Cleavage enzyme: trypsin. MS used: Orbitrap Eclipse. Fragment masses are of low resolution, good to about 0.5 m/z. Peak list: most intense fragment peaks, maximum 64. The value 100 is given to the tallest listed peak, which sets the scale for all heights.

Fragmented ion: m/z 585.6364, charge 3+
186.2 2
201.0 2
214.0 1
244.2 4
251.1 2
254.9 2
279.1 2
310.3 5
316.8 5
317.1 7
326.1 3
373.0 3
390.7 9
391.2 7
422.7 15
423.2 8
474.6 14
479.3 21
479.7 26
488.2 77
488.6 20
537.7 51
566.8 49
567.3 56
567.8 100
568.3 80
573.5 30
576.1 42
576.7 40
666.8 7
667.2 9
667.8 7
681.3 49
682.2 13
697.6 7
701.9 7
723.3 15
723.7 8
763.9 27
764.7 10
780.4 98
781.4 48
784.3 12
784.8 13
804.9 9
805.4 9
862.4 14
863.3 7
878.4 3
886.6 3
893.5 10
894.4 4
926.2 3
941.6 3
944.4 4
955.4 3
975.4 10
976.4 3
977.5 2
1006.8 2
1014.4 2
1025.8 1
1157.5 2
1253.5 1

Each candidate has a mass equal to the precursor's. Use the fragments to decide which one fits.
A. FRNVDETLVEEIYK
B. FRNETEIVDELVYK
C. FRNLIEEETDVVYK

(A)
Matches among the b and y ions: 14 for A, 4 for B and 5 for C.

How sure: 0.99
Matched peaks:
423.2,y3 +IYK
681.3,y5 +EE
780.4,y6 +V
390.7,y6++
893.5,y7 +L
316.8,b5++
862.4,b7 +ET
975.4,b8 +L
488.2,b8++
537.7,b9++ +V
667.2,b11++ +EE
723.3,b12++ +I
805.4,b13++ +Y
422.7,b7-H2O++
479.3,b8-H2O++
682.2,y5 13C
781.4,y6 13C
863.3,b7 13C
894.4,y7 13C
976.4,b8 13C